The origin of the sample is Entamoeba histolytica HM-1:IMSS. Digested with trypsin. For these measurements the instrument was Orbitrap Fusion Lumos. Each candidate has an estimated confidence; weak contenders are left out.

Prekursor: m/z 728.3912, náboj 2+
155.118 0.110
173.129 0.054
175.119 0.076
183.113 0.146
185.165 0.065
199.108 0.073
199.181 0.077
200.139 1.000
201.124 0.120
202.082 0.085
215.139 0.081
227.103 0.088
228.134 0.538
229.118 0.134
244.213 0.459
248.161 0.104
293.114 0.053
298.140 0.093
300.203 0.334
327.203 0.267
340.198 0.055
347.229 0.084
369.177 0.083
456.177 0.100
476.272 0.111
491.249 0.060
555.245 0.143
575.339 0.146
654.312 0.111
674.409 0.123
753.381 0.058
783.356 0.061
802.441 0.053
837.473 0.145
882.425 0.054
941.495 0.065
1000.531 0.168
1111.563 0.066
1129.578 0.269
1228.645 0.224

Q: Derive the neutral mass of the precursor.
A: With 1.00728 as the proton mass, (m/z − 1.00728) × 2 = 1454.768 Da.

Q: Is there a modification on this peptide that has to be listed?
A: Nope.

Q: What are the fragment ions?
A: 173.13 internal-VT-28 | 183.11 internal-VT-18 | 200.14 a2 | 201.12 internal-VT | 228.13 b2 | 229.12 internal-VE | 248.16 y2 | 293.11 internal-EY | 327.20 b3 | 347.23 y3 | 456.18 internal-EYY | 476.27 y4 | 491.25 internal-YVVE | 555.25 internal-VEYY | 575.34 y5 | 674.41 y6 | 837.47 y7 | 1000.53 y8 | 1111.56 y9-18 | 1129.58 y9 | 1228.65 y10

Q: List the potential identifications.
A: NLVEYYVVEVTK, confident

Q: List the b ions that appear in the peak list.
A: b2 and b3.

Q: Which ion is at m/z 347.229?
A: What appears at m/z 347.229 is y3, namely the last 3 residues (VTK), charge 1+.

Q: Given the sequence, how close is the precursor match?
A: Calculated m/z: 728.3901; error: +1.5 ppm.